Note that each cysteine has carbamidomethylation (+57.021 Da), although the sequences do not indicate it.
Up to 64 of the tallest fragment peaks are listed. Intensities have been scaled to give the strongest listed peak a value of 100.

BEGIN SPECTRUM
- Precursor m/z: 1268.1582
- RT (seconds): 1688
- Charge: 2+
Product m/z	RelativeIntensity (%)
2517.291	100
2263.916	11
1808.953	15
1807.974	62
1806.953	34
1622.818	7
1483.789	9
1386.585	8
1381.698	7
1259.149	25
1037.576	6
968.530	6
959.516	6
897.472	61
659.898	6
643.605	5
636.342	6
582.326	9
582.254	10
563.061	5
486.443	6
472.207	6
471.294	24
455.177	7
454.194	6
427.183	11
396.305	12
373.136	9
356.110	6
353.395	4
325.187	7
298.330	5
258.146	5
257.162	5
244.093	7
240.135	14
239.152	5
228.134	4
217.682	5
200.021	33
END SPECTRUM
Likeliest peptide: QDEVQKPVQETVQ(+0.98)KPAEEPVQK
Match confidence: 0.75
Close rivals: QDEVQKPVQETVQKPAEEPVQK at M+1 [0.10]; other [0.15]
Deamidation and a 13C precursor both add about 1 Da.
Precursor neutral mass: 2534.302 Da
Peaks accounted for, taking the likeliest candidate:
- 228.134: int. VQ
- 244.093: b(2)
- 257.162: y(2)-H2O
- 258.146: y(2)-NH3
- 325.187: int. PVQ
- 356.110: b(3)-NH3
- 373.136: b(3)
- 427.183: int. PAEE
- 454.194: b(4)-H2O
- 455.177: b(4)-NH3
- 471.294: y(4)
- 472.207: b(4)
- 582.254: b(5)-H2O
- 582.326: y(5)-H2O
- 897.472: y(8)
- 959.516: y(17)-H2O^2
- 968.530: y(17)^2
- 1259.149: precursor-H2O^2
- 1381.698: b(12)
- 1483.789: y(13)
- 1806.953: b(16)
- 1807.974: y(16)

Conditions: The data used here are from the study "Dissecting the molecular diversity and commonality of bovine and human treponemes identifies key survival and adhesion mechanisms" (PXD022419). Protease for the digest: trypsin. The measurements were made on Q Exactive.